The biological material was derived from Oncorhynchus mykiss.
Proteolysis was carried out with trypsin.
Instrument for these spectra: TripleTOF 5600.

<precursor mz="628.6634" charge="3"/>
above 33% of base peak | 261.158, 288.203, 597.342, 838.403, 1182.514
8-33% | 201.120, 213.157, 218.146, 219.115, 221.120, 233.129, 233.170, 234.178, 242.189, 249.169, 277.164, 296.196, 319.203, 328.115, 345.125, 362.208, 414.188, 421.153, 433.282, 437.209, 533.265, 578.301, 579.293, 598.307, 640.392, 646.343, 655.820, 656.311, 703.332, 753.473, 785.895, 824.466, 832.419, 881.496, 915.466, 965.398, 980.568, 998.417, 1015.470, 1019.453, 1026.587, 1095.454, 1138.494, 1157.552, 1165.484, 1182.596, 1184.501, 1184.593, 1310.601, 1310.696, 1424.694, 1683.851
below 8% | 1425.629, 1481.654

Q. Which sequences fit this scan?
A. VTIFLKPSC[Carbamidomethyl]PYC[Carbamidomethyl]VTAK
Certainty: secure, 99%

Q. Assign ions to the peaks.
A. {"y(2)+": 218.15, "y(3)+": 319.20, "y(5)+": 578.30, "y(7)+": 838.40, "y(8)+": 998.42, "y(10)+": 1182.51, "y(11)+": 1310.60, "y(11)++": 655.82, "y(13)++": 785.90, "y(14)+": 1683.85, "b(2)+": 201.12, "y(10)-NH3+": 1165.48, "y(12)-H2O++": 703.33, "b(3)-H2O+": 296.20, "internal C[Carbamidomethyl]PY": 421.15}

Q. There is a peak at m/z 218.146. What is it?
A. Peak at m/z 218.146, assigned y(2)+: the last 2 residues (AK), charge 1+.

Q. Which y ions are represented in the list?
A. y2, y3, y5, y7, y8, y10, y11, y13 and y14.

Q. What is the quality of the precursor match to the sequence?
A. Calculated m/z: 628.6634; error: -0.1 ppm.